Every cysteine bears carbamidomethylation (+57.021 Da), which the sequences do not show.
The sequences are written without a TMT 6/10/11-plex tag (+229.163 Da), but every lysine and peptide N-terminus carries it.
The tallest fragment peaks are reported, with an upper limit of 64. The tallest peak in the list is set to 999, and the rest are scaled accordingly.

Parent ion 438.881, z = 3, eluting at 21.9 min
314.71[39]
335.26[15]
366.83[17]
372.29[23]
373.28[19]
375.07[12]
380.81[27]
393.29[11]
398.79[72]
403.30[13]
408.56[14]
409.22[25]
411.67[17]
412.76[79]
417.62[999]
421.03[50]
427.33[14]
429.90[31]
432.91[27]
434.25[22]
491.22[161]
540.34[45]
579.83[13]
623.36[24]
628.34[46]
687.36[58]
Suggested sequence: YFM(+15.99)HGVCR (prob. 0.99)
Modified residues: oxidation on M3 | Elemental formula: C55[13C]4H88N15[15N]O14S2 | Calculated mass: 1313.6212 Da | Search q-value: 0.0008 | Organism: Homo sapiens | Stretches of unproven order: Y1-F2, V6-R8
Fragment matches:
314.71,y5²⁺
412.76,b4²⁺
434.25,y3
491.22,y4
540.34,b2
628.34,y5
687.36,b3

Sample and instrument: The sample was taken from Homo sapiens. Sample conditions: run type: fraction series; strain: Jurkat; material: cells; health: T-cell acute lymphoblastic leukemia cell line; time: 4 hours; tmt channels: vehicle (DMSO) x3, ALV1 1 µM, ALV2 1 µM; fraction: 17. Proteolysis: trypsin. Tandem mass spectra were obtained on Orbitrap Fusion Lumos by means of CID fragmentation. Expect fragment mass errors of up to 0.5 m/z.